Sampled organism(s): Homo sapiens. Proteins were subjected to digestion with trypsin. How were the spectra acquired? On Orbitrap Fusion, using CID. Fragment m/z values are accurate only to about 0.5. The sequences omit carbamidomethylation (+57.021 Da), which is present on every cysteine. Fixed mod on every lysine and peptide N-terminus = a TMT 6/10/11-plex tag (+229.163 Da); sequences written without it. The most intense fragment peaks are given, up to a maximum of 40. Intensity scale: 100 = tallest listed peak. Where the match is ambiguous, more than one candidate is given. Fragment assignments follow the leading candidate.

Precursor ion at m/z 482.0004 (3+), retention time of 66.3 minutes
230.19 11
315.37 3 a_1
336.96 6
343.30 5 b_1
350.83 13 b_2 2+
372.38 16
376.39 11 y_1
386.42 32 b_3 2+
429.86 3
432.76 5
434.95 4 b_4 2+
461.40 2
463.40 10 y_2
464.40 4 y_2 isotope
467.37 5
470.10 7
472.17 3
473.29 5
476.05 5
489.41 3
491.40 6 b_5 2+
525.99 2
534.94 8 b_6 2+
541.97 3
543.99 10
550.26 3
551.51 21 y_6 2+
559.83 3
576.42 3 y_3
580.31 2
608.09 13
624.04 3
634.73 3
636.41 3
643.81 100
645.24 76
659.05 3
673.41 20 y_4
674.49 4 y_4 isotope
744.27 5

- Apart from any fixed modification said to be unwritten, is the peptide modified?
  None.

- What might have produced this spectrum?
  IKAPLSK, probability 99%

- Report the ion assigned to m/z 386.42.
  The ion b_3 2+ gives the peak at m/z 386.42; it corresponds to the first 3 residues (IKA), charge 2+.

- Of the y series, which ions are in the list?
  y1, y2, y3, y4 and y6.